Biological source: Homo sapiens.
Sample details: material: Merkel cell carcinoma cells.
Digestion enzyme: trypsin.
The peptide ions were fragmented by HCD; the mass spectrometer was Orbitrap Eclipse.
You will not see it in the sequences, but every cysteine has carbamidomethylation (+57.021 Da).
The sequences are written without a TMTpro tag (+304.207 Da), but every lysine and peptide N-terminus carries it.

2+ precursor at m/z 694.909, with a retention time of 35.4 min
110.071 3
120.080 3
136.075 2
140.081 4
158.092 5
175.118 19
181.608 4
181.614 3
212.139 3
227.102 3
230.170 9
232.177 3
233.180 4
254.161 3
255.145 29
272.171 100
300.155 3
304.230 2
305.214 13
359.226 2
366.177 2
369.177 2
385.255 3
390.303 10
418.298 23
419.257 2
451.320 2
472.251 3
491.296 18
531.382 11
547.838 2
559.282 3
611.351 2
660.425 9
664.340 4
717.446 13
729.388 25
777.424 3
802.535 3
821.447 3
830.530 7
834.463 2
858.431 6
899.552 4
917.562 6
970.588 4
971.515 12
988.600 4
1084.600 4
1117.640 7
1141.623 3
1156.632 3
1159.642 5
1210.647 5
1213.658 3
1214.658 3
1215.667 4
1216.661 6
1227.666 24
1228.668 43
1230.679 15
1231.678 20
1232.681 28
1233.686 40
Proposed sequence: LIEGLSAEPR
Match probability: 0.99
Next best: n/a
Modified residues: only the fixed ones; Explained intensity: 53%
What each peak is:
110.071 3 ?
120.080 3 ?
136.075 2 ?
140.081 4 ?
158.092 5 y1-NH3
175.118 19 y1
181.608 4 ?
181.614 3 ?
212.139 3 ?
227.102 3 internal EP
230.170 9 ?
232.177 3 ?
233.180 4 ?
254.161 3 y2-H2O
255.145 29 y2-NH3
272.171 100 y2
300.155 3 internal IEG
304.230 2 ?
305.214 13 intact tag
359.226 2 ?
366.177 2 ?
369.177 2 ?
385.255 3 ?
390.303 10 a1
418.298 23 b1
419.257 2 ?
451.320 2 ?
472.251 3 y4
491.296 18 ?
531.382 11 b2
547.838 2 ?
559.282 3 y5
611.351 2 ?
660.425 9 b3
664.340 4 ?
717.446 13 b4
729.388 25 y7
777.424 3 ?
802.535 3 a5
821.447 3 ?
830.530 7 b5
834.463 2 ?
858.431 6 y8
899.552 4 b6-H2O
917.562 6 b6
970.588 4 b7-H2O
971.515 12 y9
988.600 4 b7
1084.600 4 ?
1117.640 7 b8
1141.623 3 ?
1156.632 3 ?
1159.642 5 ?
1210.647 5 ?
1213.658 3 ?
1214.658 3 ?
1215.667 4 ?
1216.661 6 ?
1227.666 24 ?
1228.668 43 ?
1230.679 15 ?
1231.678 20 ?
1232.681 28 ?
1233.686 40 ?